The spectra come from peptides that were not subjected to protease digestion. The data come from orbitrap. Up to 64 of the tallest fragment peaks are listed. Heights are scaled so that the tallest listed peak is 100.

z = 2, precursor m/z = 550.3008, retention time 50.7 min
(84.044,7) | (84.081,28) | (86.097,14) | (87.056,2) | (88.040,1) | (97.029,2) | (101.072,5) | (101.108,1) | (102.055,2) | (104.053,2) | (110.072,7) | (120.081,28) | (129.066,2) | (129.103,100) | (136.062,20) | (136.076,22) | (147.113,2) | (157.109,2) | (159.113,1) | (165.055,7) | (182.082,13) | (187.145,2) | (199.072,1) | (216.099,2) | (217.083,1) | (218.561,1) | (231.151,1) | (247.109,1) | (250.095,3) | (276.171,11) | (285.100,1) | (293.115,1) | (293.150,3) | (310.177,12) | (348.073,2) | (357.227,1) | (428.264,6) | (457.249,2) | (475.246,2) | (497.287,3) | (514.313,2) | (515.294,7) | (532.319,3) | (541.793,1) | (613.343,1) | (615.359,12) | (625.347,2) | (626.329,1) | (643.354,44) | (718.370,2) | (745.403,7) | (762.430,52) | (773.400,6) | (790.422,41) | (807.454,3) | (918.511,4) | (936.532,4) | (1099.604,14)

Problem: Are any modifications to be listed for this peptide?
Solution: No, nothing to report.

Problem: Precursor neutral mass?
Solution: The calculation (m/z − 1.00728) × 2 returns 1098.587 Da.

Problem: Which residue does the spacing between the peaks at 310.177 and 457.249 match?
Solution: Gap of 147.072 observed, consistent with residue mass 147.068 for phenylalanine (F).

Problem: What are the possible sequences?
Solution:
1. RSLASQFKY (prob. 99%)

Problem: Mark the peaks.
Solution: a7 762.430; b6 643.354; b7 790.422; imm. K-NH3 84.081; imm. F 120.081; imm. Y 136.076; imm. L/I 86.097; y1 182.082; a6 615.359; y2 310.177; imm. Q-NH3 84.044; b5 515.294; b4 428.264; b7-NH3 773.400; imm. Q 101.072; b8 918.511; b5-H2O 497.287; y3 457.249; b6-H2O 625.347; b3 357.227; imm. K 101.108; b6-NH3 626.329; parent-NH3++ 541.793

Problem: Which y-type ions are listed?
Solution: y1, y2 and y3.

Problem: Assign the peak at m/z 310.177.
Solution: The ion y2 accounts for m/z 310.177: the last 2 residues (KY), charge 1+.

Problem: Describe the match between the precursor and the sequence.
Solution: The error is +4.4 ppm relative to the theoretical m/z of 550.2984.